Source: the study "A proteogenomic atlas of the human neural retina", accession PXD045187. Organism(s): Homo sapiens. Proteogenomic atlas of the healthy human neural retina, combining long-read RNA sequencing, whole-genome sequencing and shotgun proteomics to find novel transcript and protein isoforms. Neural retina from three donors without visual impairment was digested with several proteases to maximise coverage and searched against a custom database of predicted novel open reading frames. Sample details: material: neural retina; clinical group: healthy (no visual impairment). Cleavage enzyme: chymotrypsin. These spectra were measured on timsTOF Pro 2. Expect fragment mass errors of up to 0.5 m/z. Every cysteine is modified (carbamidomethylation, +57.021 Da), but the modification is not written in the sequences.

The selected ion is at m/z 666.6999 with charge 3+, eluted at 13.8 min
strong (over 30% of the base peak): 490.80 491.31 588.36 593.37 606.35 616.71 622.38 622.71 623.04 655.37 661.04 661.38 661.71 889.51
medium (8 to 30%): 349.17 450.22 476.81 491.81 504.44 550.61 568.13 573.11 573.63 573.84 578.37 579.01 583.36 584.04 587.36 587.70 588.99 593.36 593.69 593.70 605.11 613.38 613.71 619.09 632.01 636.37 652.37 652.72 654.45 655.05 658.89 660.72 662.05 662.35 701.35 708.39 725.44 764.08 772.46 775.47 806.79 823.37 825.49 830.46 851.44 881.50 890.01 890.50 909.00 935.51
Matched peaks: 349.17 [y3]; 450.22 [y4]; 935.51 [y17(2+)]; 772.46 [b7]; 490.80 [b9(2+)]; 725.44 [b13(2+)]; 825.49 [b15(2+)]; 889.51 [b16(2+)]; 593.37 [b16(3+)]; 622.38 [b17(3+)]
Call: KVEKVTSHAIVKEVTQSD
Conf.: confident, 99%
Close rivals: none
Molecular formula: C86H148N24O30
Calculated monoisotopic mass: 1997.0793 Da
Intensity explained: 20%
From protein: Neurofilament medium polypeptide (NEFM, P07197)
Location: 899-916